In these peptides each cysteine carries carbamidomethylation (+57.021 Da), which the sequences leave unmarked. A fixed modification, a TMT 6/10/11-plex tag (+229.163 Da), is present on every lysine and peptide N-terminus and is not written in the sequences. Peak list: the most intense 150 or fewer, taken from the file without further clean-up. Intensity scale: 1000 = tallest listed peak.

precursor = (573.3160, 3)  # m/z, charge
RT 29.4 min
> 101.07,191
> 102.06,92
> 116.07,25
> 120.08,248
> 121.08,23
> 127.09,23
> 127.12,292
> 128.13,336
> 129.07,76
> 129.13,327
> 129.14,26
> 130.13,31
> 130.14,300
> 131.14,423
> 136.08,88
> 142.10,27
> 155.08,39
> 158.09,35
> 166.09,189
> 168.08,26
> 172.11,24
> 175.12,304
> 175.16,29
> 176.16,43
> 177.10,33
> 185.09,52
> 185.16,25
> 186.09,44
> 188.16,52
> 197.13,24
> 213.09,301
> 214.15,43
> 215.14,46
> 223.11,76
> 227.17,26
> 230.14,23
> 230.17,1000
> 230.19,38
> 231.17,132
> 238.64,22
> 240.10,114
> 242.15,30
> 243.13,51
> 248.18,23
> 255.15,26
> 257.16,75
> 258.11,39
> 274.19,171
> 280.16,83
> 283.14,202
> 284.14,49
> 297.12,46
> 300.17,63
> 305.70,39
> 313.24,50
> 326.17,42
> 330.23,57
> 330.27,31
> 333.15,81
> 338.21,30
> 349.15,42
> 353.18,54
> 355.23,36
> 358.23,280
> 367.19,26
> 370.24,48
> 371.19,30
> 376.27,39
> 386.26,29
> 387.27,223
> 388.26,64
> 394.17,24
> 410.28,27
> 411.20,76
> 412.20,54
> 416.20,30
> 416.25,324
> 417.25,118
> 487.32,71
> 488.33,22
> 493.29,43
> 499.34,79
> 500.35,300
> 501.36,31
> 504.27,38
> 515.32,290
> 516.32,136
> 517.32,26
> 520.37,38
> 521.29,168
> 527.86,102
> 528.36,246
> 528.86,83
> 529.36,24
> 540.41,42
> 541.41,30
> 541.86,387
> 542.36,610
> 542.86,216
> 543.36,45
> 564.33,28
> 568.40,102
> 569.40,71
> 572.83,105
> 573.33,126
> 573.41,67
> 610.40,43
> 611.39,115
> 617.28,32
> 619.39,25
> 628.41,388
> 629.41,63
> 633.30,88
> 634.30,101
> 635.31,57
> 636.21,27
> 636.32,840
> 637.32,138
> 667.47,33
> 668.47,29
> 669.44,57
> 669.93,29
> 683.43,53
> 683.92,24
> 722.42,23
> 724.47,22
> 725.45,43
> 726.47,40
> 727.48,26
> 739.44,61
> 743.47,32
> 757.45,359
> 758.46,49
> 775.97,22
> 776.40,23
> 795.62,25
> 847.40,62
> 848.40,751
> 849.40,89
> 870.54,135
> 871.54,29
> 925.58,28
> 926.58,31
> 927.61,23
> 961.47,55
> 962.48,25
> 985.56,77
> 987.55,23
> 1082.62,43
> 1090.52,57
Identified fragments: imm. Q (101.07), imm. E (102.06), tag reporter (127.12), tag reporter (128.13), tag reporter (129.13), tag reporter (129.14), tag reporter (130.13), tag reporter (130.14), tag reporter (131.14), imm. Y (136.08), y1-NH3 (158.09), y1 (175.12), internal DP-CO (185.09), internal DP (213.09), internal QL-CO (214.15), internal LE-CO (215.14), internal LL (227.17), intact tag (230.17), intact tag M+1 (231.17), internal EQ-H2O (240.10), internal QL (242.15), internal LE (243.13), y2-NH3 (257.16), internal EQ (258.11), y2 (274.19), internal PDL (326.17), a1 (330.23), internal LEQ-H2O (353.18), internal QLL (355.23), b1 (358.23), y3-NH3 (370.24), internal LEQ (371.19), y3 (387.27), y4 (500.35), y4 M+1 (501.36), b2-NH3 (504.27), b2 (521.29), y5-NH3 (611.39), y5 (628.41), y5 M+1 (629.41), b3 (636.32), b3 M+1 (637.32), y6-H2O (739.44), y6 (757.45), y6 M+1 (758.46), b5 (848.40), b5 M+1 (849.40), y7 (870.54), y7 M+1 (871.54), y8 (985.56), y9 (1082.62), b7 (1090.52)
Sequence: QYDPDLEQLLVR
Confidence: almost certain
Modifications: only the fixed ones
Share of listed intensity explained: 57%
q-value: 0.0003
Protein match: Transgelin (TAGLN2, A0A8V1ALH2)
Species: Gallus gallus
Observed mass: 1716.926 Da

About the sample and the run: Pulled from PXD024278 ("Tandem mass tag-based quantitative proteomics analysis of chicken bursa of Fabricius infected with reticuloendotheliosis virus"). In terms of species, the sample is from Gallus gallus. The study examines how reticuloendotheliosis virus infection changes the proteome of the chicken bursa of Fabricius over time. Uninfected control chickens were compared with chickens 7, 14, 21 and 28 days after intraperitoneal infection, three chickens per group, using TMT labelling with all groups pooled in each multiplexed set. Experimental condition: strain: specific-pathogen-free chicken; material: bursa of Fabricius; fraction: 8. The digesting enzyme was trypsin. The instrument was Q Exactive Plus, and the fragmentation method was HCD.